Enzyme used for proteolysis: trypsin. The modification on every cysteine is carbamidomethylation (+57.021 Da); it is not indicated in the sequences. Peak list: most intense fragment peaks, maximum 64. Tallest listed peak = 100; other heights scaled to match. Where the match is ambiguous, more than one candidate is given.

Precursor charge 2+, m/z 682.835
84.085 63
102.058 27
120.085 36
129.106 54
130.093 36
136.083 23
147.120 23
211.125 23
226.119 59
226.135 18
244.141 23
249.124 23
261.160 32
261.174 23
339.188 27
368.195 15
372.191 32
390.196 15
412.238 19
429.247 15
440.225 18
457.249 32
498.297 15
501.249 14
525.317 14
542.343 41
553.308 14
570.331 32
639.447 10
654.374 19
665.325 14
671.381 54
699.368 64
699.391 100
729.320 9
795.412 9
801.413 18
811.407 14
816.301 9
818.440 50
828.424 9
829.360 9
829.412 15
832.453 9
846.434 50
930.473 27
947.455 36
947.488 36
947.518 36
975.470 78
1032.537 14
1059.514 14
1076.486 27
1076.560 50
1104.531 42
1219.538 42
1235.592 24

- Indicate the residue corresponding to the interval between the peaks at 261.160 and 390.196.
  Gap: 129.036 | Match: glutamate (E) | Residue mass: 129.043

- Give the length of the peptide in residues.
  Its length is 11 residues.

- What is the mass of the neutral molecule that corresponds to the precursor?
  1363.655 Da. Working: subtract the proton mass 1.00728 from the m/z, then multiply by 2.

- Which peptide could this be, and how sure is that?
  1) RAQTLEFEENK (confidence 0.99)

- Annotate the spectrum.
  975.470  b(8)
699.368  b(6)
671.381  a(6)
846.434  b(7)
1104.531  b(9)
947.488  a(8)
261.160  y(2)
372.191  y(3)-H2O
457.249  b(4)
570.331  b(5)
440.225  b(4)-NH3
829.412  b(7)-NH3
390.196  y(3)
553.308  b(5)-NH3
828.424  b(7)-H2O